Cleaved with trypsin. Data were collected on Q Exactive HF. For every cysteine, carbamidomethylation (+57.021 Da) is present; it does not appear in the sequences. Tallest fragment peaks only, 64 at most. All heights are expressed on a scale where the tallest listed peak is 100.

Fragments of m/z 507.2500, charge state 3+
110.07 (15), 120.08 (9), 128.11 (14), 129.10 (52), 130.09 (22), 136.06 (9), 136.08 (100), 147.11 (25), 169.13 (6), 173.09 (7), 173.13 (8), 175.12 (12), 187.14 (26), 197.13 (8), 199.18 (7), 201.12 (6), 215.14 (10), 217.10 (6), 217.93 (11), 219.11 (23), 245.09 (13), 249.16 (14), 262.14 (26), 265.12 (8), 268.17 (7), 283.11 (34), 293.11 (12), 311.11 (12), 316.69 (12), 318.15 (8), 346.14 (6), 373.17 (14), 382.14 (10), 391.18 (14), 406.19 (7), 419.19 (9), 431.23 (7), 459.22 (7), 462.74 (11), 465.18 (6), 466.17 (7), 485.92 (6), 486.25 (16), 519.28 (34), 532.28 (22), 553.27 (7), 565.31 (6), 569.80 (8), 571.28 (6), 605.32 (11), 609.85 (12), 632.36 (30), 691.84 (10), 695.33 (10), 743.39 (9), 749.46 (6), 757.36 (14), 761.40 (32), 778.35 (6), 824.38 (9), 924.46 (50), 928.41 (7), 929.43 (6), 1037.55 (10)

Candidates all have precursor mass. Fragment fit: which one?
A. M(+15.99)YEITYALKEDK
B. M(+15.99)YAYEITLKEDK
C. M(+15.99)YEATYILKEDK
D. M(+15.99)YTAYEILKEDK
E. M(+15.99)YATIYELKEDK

Candidate E, M(+15.99)YATIYELKEDK. Matched b and y ions by option: 8 for A, 10 for B, 8 for C, 9 for D and 14 for E.

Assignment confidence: secure
Peak annotations: y1 147.11, y2 262.14, y3 391.18, y4 519.28, y5 632.36, y5++ 316.69, y6 761.40, y7 924.46, y7++ 462.74, y8 1037.55, y9++ 569.80, y10++ 605.32, b2 311.11, b3 382.14, y1-H2O 129.10, y1-NH3 130.09, y3-H2O 373.17, y6-H2O 743.39, b3-CH4SO 318.15, b4-CH4SO 419.19, b4-H2O 465.18, b5-CH4SO 532.28, a2 283.11, prec-CH4SO+++ 485.92, int AT 173.09, int TI-CO 187.14, int TI-H2O 197.13, int TI 215.14, int YE-CO 265.12, int YE 293.11, int IYE 406.19, imm(Y) 136.08